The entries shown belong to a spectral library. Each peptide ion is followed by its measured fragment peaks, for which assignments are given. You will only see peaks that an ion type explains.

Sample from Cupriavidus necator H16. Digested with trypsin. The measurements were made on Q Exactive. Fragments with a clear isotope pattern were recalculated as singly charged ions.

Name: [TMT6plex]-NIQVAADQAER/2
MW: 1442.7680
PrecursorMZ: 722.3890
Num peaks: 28
101.072 10 imm Q
112.088 14 imm R-17
158.093 20 y1-17
175.120 100 y1
201.088 6 internal AE
230.171 84 whole tag
244.094 5 internal DQ
287.136 6 y2-17
316.219 12 a1
344.215 63 b1
358.175 5 y3-17
375.201 6 y3
429.304 18 a2
457.299 22 b2
485.248 7 y4-18
503.259 73 y4
585.357 51 b3
618.285 7 y5
656.430 6 a4
684.425 42 b4
755.464 38 b5
760.360 15 y7
826.499 9 b6
859.427 14 y8
941.527 38 b7
970.464 7 y9-17
987.485 16 y9
1100.569 18 y10
Probability: 99%

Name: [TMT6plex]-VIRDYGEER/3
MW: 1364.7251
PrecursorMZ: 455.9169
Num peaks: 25
102.056 13 imm E
112.088 19 imm R-17
136.077 41 imm Y
158.093 15 y1-17
175.120 58 y1
230.172 59 whole tag
301.246 8 a1
304.163 35 y2
329.240 21 b1
442.325 10 b2
490.228 21 y4
598.427 6 b3
653.291 20 y5
696.426 16 b4-17
713.454 17 b4
768.318 10 y6
907.395 5 y7-17
933.541 11 b6
1020.475 5 y8-17
1034.587 26 a7
1037.504 6 y8
1062.583 19 b7
1163.629 10 a8
1191.626 7 b8
1365.739 100 prec
Probability: 99%

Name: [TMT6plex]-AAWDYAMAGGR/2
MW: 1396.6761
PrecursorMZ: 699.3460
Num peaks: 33
104.054 9 imm M
112.088 9 imm R-17
136.077 35 imm Y
158.093 14 y1-17
159.093 8 imm W
175.120 24 y1
215.115 5 y2-17
230.172 55 whole tag
232.142 3 y2
272.137 10 y3-17
273.214 15 a1
289.164 4 y3
301.209 22 b1
343.174 7 y4-17
344.251 6 a2
350.136 3 internal DYA
360.200 4 y4
366.151 3 internal YAM
372.246 16 b2
373.154 4 internal AWD
491.243 3 y5
558.327 4 b3
562.279 4 y6
673.353 36 b4
725.342 43 y7
836.417 15 b5
840.369 7 y8
879.461 3 a6
907.454 22 b6
1026.448 9 y9
1038.496 7 b7
1097.486 13 y10
1397.688 100 prec
Probability: 99%

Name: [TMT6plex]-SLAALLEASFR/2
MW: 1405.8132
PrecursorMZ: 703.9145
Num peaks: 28
102.056 4 imm E
112.088 3 imm R-17
120.082 15 imm F
158.093 8 y1-17
175.120 22 y1
230.171 30 whole tag
256.165 3 internal LAA
289.209 6 a1
305.162 7 y2-17
317.204 15 b1
322.189 5 y2
392.195 3 y3-17
402.294 5 a2
473.331 2 a3
480.259 15 y4
501.326 12 b3
572.362 21 b4
609.301 2 y5
685.447 27 b5
722.385 4 y6
798.532 14 b6
835.469 4 y7
906.506 6 y8
927.574 11 b7
977.544 9 y9
998.619 2 b8
1090.627 7 y10
1406.824 100 prec
Probability: 99%

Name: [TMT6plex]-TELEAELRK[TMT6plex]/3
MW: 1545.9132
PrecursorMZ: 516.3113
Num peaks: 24
102.056 7 imm E
230.171 29 whole tag
303.224 1 a1
331.218 3 b1
376.277 16 y1
432.266 2 a2
460.262 9 b2
532.380 1 y2
545.351 1 a3
573.347 7 b3
628.436 7 y3-17
645.464 30 y3
702.388 15 b4
745.433 2 a5
757.479 3 y4-17
773.429 11 b5
828.516 2 y5-17
845.543 14 y5
874.473 2 a6
902.468 10 b6
1087.671 5 y7
1171.658 2 b8
1216.712 4 y8
1546.926 100 prec
Probability: 99%

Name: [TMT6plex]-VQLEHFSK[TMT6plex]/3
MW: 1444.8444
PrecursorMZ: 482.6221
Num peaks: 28
101.072 2 imm Q
102.056 8 imm E
110.072 100 imm H
120.082 19 imm F
230.172 32 whole tag
249.100 3 internal EH-18
257.141 5 internal HF-28
267.110 3 internal EH
285.136 4 internal HF
301.245 5 a1
329.241 14 b1
376.278 20 y1
429.305 2 a2
457.300 35 b2
463.310 45 y2
542.389 7 a3
570.384 24 b3
592.368 2 y3-18
610.379 38 y3
671.432 11 a4
699.426 50 b4
729.428 1 y4-18
747.439 12 y4
808.493 5 a5
818.472 1 b5-18
836.487 18 b5
876.482 2 y5
1445.864 8 prec
Probability: 99%